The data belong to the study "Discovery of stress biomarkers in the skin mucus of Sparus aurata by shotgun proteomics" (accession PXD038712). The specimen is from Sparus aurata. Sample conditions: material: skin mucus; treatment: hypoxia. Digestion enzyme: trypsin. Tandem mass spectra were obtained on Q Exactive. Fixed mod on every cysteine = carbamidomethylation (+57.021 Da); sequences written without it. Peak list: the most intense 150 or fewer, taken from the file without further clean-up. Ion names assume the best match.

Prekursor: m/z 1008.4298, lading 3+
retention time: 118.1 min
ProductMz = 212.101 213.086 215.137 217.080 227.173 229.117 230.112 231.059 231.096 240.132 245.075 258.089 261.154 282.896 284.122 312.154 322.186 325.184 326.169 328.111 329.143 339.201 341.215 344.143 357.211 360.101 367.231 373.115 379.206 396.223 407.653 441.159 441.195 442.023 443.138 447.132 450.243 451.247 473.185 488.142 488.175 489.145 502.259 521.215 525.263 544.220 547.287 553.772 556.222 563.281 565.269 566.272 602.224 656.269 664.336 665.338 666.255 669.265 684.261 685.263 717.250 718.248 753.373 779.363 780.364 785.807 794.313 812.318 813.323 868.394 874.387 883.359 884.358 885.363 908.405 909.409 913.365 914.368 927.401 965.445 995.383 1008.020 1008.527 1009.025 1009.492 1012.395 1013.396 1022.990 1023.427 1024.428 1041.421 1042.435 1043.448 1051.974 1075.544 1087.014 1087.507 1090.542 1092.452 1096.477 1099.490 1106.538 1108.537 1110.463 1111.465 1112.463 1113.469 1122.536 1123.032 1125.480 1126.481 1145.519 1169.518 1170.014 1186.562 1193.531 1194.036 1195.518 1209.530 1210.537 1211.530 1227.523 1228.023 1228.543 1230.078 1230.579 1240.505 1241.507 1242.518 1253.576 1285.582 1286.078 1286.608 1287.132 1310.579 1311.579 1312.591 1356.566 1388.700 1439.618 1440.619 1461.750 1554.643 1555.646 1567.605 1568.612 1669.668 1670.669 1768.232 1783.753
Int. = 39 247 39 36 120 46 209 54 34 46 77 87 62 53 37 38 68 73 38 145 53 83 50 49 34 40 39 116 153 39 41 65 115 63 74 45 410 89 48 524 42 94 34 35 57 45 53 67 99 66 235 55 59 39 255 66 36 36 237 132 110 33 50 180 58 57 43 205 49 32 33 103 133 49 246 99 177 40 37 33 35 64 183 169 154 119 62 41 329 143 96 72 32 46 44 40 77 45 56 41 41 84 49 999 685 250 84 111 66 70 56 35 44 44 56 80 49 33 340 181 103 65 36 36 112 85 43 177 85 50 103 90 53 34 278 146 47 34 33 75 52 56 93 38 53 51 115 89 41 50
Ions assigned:
212.101  b2-H2O
213.086  b2-NH3
217.080  internal DE-CO
229.117  internal LD
230.112  b2
231.059  internal DD
231.096  internal ET
245.075  internal DE
258.089  internal PC
312.154  internal DPV
322.186  y2
325.184  internal PVQ
328.111  internal DDP
329.143  internal QAE
344.143  internal LDD
360.101  internal DDE
373.115  internal PCD
379.206  y3
396.223  internal PVQA
447.132  internal SDED
450.243  y4
451.247  y4+i
473.185  internal ELDD
488.142  internal PCDD
489.145  internal PCDD+i
525.263  internal PVQAE
565.269  y5
566.272  y5+i
602.224  b5
664.336  y6
665.338  y6+i
684.261  internal PCDDPV
685.263  internal PCDDPV+i
717.250  b6
718.248  b6+i
779.363  y7
780.364  y7+i
908.405  y8
909.409  y8+i
913.365  b8
914.368  b8+i
1023.427  y9
1024.428  y9+i
1041.421  b9
1092.452  y10-H2O
1096.477  y20-H2O²⁺
1110.463  y10
1111.465  y10+i
1112.463  y10+2i
1113.469  y10+3i
1209.530  y11
1210.537  y11+i
1211.530  y11+2i
1241.507  b11
1242.518  b11+i
1310.579  y12
1311.579  y12+i
1312.591  y12+2i
1439.618  y13
1440.619  y13+i
1554.643  y14
1555.646  y14+i
1567.605  b14-NH3
1568.612  b14-NH3+i
1669.668  y15
1670.669  y15+i
Peptide matches: {"TQPCDDPVQAELDDETVSDEDVDAGFR": "99%"}
Elemental formula: C123H187N33O54S; Monoisotopic mass: 3022.2622 Da; Precursor mass error: +1.8 ppm; Bond coverage: 20 of 26